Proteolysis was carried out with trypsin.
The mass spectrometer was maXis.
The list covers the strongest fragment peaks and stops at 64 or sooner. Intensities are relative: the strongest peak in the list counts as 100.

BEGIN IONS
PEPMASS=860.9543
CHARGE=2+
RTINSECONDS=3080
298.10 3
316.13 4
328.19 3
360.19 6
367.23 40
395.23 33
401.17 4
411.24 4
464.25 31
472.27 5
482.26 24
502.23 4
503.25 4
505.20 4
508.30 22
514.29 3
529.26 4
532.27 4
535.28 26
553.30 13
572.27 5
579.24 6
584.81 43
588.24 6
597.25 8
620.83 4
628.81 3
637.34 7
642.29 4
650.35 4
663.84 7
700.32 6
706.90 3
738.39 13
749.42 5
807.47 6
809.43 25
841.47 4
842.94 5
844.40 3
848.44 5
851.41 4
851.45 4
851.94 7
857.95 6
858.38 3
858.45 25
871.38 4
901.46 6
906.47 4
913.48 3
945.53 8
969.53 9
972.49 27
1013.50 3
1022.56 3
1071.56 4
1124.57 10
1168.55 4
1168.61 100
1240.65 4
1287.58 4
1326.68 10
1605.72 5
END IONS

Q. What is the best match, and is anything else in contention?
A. [-17.0265]-QLGLSAPVYATEPVHR - 99%

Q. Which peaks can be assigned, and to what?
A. 360.19 int(PVY) | 367.23 a4+ | 395.23 b4+ | 411.24 y3+ | 464.25 b5-H2O+ | 482.26 b5+ | 508.30 y4+ | 535.28 b6-H2O+ | 553.30 b6+ | 584.81 y10++ | 637.34 y5+ | 650.35 b7+ | 663.84 y12++ | 738.39 y6+ | 749.42 b8+ | 809.43 y7+ | 851.94 prec-H2O++ | 972.49 y8+ | 1071.56 y9+ | 1168.61 y10+ | 1326.68 y12+